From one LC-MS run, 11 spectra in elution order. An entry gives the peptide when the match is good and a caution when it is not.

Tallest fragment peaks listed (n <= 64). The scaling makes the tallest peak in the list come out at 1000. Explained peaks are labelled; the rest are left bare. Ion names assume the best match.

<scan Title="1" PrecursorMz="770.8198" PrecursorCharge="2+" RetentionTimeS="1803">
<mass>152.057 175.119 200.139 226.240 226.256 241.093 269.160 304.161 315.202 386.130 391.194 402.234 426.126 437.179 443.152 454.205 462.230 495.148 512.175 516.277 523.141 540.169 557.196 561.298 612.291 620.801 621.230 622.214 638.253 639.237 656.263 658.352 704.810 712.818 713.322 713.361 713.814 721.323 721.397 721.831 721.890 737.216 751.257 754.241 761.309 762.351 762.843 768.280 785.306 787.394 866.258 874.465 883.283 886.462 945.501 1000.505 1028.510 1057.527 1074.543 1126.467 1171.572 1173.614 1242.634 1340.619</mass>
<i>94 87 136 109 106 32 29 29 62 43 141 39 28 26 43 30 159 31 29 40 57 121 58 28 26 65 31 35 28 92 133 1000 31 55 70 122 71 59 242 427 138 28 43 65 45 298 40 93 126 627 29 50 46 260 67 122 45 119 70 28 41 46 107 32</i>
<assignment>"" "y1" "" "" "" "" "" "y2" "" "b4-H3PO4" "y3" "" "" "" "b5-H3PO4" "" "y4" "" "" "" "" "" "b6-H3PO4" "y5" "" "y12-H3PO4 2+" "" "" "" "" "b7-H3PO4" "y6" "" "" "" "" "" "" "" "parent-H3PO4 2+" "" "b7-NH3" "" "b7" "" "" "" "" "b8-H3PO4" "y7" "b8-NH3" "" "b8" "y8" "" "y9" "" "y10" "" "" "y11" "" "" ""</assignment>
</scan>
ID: SDS[Phospho]NGNVEPVASER
Assignment confidence: low
Also possible: S[Phospho]DSNGNVEPVASER (low)
Organism: Arabidopsis thaliana

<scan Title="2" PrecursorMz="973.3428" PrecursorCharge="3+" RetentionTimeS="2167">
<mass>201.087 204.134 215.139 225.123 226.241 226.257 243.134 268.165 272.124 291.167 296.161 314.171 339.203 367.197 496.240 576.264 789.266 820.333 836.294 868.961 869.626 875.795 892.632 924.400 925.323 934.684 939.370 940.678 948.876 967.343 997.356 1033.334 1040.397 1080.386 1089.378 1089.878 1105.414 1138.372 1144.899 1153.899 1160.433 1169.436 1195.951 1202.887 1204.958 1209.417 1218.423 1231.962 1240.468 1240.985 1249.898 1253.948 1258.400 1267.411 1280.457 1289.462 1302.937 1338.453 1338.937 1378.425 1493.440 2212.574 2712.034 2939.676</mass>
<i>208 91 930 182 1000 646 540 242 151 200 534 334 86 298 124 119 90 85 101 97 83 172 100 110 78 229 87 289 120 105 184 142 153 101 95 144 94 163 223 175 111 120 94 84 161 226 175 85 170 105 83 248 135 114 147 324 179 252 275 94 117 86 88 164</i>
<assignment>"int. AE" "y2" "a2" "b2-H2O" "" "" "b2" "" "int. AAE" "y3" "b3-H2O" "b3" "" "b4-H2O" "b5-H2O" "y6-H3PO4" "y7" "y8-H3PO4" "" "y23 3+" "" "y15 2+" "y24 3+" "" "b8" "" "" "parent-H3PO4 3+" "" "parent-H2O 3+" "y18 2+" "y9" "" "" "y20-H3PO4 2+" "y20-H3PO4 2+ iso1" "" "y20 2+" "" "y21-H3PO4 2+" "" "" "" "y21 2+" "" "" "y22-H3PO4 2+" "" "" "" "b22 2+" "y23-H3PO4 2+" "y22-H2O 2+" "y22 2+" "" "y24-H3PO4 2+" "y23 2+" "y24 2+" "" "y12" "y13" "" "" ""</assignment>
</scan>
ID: ELAAEES[Phospho]DGSVKEDDDDDEDS[Phospho]SESGK
Assignment confidence: low
Also possible: ELAAEES[Phospho]DGSVKEDDDDDEDSS[Phospho]ESGK (very low); ELAAEESDGS[Phospho]VKEDDDDDEDS[Phospho]SESGK (very low)

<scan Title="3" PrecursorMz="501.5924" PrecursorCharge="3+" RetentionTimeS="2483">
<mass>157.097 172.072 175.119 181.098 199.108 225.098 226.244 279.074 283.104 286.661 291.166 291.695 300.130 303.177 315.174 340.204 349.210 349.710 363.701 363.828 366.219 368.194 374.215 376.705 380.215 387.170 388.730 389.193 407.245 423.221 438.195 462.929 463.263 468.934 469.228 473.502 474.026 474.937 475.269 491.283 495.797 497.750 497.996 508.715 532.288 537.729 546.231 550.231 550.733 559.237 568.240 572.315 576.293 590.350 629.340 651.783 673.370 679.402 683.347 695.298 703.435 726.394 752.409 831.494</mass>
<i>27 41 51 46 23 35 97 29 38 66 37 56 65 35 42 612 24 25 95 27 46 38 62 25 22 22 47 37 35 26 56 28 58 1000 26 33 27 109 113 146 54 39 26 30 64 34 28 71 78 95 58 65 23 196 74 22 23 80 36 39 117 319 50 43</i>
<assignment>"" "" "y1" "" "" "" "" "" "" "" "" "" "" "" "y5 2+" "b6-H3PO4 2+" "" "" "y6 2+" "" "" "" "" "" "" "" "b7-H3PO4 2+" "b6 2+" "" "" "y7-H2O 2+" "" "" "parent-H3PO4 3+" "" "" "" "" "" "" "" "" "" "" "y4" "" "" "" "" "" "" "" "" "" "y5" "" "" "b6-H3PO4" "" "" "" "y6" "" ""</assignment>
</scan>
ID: RRPSLS[Phospho]PPPPYR
Assignment confidence: moderate
Also possible: RRPS[Phospho]LSPPPPYR (very low)
Apparently also in the isolation window: GNQLVSLGSK [z=2] - b2 172.072, y3 291.166, b3 300.130, y5 491.283, y6 590.350, y7 703.435, y8 831.494

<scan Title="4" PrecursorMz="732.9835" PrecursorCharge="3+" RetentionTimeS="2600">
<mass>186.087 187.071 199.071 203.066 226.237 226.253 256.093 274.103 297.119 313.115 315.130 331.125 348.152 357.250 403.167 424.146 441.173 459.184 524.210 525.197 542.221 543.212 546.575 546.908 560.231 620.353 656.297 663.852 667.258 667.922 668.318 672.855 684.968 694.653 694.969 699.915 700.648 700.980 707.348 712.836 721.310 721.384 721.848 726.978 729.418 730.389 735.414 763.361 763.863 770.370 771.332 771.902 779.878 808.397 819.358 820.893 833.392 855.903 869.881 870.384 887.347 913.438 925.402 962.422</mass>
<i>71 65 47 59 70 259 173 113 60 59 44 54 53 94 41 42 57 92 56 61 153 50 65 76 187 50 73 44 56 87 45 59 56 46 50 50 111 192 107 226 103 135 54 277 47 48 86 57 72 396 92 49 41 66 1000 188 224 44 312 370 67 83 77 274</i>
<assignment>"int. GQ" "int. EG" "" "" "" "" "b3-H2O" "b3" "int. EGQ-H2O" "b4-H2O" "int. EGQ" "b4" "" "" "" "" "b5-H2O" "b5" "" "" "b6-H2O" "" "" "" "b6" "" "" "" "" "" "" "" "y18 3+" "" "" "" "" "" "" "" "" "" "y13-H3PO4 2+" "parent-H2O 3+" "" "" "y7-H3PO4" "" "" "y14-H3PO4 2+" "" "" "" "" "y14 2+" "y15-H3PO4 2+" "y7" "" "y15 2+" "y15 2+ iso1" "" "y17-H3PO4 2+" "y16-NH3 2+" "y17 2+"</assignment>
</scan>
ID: GSEGQTPPGESRT[Phospho]PPRSVT[Phospho]P
Assignment confidence: low
Also possible: GSEGQTPPGESRT[Phospho]PPRS[Phospho]VTP (very low); GSEGQTPPGES[Phospho]RTPPRSVT[Phospho]P (very low); GSEGQTPPGES[Phospho]RTPPRS[Phospho]VTP (very low)
Organism: Arabidopsis thaliana

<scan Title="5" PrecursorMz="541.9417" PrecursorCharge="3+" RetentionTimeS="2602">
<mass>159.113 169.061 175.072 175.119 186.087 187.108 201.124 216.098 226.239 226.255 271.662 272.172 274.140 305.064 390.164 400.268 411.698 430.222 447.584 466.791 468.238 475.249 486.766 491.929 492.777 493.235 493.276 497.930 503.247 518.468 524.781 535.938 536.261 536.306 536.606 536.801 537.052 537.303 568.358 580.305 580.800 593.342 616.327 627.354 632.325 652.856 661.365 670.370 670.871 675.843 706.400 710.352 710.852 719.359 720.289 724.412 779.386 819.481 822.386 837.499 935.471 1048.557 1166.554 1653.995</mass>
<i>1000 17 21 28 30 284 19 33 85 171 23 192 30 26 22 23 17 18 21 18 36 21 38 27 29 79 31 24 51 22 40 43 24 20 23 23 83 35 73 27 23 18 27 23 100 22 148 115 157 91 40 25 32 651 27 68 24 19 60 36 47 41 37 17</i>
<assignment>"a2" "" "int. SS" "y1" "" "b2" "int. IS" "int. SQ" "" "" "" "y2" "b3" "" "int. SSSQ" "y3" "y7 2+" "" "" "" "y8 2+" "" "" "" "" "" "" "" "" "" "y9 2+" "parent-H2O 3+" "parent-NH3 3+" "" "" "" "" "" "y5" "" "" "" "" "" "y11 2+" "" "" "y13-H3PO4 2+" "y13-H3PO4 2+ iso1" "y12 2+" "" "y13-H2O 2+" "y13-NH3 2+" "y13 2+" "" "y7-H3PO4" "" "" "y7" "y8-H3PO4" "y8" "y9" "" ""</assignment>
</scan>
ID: SVSSSQLISS[Phospho]PAKPR
Assignment confidence: moderate
Also possible: SVSSSQLIS[Phospho]SPAKPR (very low)

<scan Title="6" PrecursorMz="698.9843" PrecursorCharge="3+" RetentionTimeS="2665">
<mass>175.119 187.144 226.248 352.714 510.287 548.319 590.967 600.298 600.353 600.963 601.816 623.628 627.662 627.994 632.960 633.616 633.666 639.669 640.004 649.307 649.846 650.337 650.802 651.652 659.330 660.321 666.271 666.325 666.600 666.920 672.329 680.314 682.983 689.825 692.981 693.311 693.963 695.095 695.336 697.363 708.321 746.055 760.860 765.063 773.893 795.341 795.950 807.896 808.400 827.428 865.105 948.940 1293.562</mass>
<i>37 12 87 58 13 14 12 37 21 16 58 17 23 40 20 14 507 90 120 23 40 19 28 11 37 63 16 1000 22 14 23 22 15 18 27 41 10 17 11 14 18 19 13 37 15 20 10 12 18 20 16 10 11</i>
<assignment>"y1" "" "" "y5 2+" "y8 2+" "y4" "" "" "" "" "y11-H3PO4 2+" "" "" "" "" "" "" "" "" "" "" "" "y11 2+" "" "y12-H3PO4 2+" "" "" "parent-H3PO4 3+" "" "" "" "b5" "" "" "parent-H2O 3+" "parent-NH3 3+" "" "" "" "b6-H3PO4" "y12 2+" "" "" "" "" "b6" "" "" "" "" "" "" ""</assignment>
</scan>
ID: KRS[Phospho]LDDGGS[Phospho]TVDRPYLR
Assignment confidence: high
Modified residues: phosphorylation on S3 and phosphorylation on S9
Mass error: +0.7 ppm
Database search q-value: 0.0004
Order not shown by the fragments: K1-D5, G7-S9, T10-D12, P14-L16

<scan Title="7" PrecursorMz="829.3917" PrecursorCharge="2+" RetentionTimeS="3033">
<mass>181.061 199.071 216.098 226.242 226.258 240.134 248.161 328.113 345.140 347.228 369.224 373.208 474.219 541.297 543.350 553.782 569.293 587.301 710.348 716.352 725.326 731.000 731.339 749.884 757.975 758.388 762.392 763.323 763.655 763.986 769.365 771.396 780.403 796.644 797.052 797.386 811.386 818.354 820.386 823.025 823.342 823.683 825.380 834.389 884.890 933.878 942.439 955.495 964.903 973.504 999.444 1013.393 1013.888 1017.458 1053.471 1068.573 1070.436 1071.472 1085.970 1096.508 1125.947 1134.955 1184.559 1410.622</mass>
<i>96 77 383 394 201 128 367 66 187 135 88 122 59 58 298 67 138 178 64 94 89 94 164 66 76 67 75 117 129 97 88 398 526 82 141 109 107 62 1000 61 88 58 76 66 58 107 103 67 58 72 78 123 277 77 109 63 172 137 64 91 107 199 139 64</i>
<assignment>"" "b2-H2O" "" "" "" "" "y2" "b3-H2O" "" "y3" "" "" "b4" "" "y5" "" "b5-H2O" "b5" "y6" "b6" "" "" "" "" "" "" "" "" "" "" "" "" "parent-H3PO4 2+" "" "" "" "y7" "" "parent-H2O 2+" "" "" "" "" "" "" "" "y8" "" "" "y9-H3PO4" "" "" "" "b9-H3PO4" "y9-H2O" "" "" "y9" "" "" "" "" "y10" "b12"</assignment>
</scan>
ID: ESEKIEMTS[Phospho]PVVTK
Assignment confidence: high
Modified residues: phosphorylation on S9
Mass error: +0.4 ppm
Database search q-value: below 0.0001
Order not shown by the fragments: E1-K4, P10-V11, T13-K14

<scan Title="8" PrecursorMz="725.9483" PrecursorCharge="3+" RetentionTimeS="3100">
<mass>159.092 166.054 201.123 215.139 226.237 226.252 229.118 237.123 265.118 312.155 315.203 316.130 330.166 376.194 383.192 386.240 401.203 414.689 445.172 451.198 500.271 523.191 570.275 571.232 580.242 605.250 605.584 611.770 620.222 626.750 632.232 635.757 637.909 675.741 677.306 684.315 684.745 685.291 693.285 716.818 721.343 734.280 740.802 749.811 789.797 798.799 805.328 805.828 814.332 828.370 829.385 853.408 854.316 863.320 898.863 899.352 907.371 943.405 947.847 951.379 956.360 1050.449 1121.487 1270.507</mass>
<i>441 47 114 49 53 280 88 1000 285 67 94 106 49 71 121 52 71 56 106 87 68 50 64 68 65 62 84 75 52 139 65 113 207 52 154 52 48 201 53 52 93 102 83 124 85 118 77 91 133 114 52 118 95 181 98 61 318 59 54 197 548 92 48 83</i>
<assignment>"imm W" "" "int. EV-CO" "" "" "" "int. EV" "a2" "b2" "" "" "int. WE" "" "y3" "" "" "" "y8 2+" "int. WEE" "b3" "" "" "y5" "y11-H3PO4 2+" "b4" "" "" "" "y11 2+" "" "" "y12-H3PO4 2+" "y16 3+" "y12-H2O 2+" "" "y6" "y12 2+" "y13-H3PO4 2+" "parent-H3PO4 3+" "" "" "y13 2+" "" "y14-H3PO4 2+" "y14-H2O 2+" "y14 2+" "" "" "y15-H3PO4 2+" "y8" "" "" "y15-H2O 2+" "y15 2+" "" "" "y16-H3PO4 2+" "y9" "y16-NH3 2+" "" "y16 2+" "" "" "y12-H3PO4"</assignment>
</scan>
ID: TYWEEVES[Phospho]EDGSNGHNSR
Assignment confidence: very high
Modified residues: phosphorylation on S8
Mass error: +2.4 ppm
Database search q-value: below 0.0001
Order not shown by the fragments: T1-Y2, S8-E9, G11-S12, G14-H15, N16-R18

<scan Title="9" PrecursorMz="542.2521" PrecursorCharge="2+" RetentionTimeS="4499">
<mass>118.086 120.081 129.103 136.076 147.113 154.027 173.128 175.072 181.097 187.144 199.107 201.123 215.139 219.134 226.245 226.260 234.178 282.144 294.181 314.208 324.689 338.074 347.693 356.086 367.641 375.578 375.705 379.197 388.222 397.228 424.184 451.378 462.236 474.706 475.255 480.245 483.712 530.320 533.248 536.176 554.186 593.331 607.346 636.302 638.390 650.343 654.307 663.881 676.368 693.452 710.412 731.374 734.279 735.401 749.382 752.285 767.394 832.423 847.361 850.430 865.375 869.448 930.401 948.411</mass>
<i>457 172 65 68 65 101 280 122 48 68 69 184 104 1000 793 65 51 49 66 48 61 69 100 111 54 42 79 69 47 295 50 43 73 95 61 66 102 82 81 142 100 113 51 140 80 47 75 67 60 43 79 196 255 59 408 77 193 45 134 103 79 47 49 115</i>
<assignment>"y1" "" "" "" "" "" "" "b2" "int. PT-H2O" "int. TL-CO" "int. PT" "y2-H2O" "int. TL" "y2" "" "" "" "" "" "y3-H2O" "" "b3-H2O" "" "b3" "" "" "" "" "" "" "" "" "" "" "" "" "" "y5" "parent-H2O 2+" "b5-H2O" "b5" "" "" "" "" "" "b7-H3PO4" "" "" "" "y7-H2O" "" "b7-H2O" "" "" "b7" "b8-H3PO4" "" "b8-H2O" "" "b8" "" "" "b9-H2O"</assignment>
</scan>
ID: SST[Phospho]PTPTLTV
Assignment confidence: high
Modified residues: phosphorylation on T3
Mass error: -0.0 ppm
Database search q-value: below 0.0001
Order not shown by the fragments: P4-T5, P6-T7

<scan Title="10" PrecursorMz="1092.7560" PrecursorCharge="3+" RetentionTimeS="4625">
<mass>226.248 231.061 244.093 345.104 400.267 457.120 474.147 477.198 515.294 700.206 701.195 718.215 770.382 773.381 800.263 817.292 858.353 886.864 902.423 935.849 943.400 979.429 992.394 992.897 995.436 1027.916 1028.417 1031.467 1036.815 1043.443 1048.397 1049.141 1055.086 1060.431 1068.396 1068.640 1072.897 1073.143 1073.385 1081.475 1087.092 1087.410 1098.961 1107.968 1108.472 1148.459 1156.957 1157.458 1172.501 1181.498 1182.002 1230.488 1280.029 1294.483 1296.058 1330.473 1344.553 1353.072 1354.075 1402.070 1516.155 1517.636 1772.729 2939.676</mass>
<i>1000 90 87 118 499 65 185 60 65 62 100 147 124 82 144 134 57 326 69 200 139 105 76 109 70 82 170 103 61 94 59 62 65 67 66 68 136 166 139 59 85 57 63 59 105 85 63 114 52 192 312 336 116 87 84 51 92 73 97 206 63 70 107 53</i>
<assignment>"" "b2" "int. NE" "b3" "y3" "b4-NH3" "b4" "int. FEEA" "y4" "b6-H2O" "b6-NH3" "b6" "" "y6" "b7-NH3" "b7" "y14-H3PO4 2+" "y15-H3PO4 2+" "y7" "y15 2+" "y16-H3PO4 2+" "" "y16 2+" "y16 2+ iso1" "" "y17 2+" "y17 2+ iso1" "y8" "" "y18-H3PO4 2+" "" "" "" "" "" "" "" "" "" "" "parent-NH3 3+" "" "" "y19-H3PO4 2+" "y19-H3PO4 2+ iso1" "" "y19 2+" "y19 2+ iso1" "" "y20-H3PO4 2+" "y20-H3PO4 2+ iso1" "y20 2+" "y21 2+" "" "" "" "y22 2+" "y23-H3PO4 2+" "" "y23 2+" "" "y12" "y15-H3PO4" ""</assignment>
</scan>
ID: DDNEDEVFEEAIGS[Phospho]ENDEQEEEEDPKR
Assignment confidence: very high
Modified residues: phosphorylation on S14
Mass error: +1.2 ppm
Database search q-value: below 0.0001
Organism: Arabidopsis thaliana
Order not shown by the fragments: G13-E15, N16-Q19, P25-R27

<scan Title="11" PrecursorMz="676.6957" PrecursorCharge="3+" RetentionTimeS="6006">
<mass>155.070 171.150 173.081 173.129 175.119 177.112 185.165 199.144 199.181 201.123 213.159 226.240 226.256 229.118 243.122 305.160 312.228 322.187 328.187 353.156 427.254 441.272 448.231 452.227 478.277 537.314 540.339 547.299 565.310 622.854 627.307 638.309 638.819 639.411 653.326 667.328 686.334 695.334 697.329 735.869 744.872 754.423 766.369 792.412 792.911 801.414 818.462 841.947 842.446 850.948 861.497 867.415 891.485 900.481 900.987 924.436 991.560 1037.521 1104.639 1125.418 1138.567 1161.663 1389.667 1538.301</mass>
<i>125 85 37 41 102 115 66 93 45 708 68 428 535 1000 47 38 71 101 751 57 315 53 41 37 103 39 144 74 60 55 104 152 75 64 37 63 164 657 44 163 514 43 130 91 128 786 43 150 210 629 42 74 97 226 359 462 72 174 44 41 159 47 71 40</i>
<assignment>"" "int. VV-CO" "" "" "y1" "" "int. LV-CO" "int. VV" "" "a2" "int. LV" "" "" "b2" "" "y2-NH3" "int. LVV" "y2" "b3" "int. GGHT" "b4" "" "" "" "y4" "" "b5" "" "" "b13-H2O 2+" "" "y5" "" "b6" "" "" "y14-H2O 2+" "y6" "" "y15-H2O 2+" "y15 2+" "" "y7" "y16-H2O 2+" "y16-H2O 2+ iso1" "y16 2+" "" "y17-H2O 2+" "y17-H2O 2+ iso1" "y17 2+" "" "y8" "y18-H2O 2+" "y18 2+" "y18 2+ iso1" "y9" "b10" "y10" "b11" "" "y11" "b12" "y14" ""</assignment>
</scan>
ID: DLVVLVGGHTIGTAGC[Carbamidomethyl]GVFR
Assignment confidence: very high
Modified residues: carbamidomethylation on C16
Mass error: +1.5 ppm
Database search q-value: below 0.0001
Order not shown by the fragments: D1-L2, G7-H9, G17-V18

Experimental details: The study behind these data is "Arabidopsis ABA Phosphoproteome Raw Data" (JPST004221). This sample is of Arabidopsis thaliana origin. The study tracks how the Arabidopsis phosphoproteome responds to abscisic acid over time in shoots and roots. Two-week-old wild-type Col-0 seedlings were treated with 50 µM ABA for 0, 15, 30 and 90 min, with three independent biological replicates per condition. Experimental condition: strain: Col-0; genotype: wild type; material: root; treatment: abscisic acid (ABA); dose: 50 µM; time: 0 min; extract: phosphopeptide enrichment (HAMMOC). The protease used was trypsin. How were the spectra acquired? On Q Exactive, using HCD.